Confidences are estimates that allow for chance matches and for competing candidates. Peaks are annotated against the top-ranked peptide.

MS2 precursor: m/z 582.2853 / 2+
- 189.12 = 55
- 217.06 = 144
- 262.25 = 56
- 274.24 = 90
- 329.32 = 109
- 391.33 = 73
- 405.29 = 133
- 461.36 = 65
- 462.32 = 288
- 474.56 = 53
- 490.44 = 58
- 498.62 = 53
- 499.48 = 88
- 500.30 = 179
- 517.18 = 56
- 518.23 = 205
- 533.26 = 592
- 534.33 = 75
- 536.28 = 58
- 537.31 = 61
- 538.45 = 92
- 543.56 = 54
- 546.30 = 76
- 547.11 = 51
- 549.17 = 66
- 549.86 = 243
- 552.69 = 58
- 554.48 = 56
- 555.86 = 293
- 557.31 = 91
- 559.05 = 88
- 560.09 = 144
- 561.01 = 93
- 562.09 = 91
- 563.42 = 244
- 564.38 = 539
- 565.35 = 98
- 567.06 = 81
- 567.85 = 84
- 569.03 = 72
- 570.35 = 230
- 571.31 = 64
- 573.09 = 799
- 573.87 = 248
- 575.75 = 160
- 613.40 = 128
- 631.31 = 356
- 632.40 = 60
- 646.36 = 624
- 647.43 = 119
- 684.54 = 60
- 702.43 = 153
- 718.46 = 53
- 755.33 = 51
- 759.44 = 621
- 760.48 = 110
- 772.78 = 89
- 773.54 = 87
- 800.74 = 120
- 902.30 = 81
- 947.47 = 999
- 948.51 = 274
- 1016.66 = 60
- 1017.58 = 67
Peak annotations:
y9: 947.47
precursor-18^2+: 573.09
y6: 646.36
y7: 759.44
y5: 533.26
b6: 631.31
y4: 462.32
y9 13C: 948.51
b5: 518.23
b5-18: 500.30
b7: 702.43
b2: 217.06
b4: 405.29
b6-18: 613.40
y6 13C: 647.43
y7 13C: 760.48
b3: 274.24
b9: 902.30
y5 13C: 534.33
y3: 391.33
b10: 1017.58
b6 13C: 632.40
y2: 262.25
a2: 189.12
b8-18: 755.33
Interpretation: SEGMLIAAEDK, probability 0.99
PTMs: none
Calculated monoisotopic mass: 1162.5540 Da
Mass error: +1.8 ppm
Intensity explained: 59%
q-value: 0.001
Observed mass: 1162.556 Da

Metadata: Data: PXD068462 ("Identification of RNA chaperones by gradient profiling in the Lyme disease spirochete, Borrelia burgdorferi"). Derived from Borreliella burgdorferi. The enzyme used for digestion was trypsin. Tandem mass spectra were obtained on LTQ Orbitrap Velos by means of CID fragmentation. Expect fragment mass errors of up to 0.5 m/z.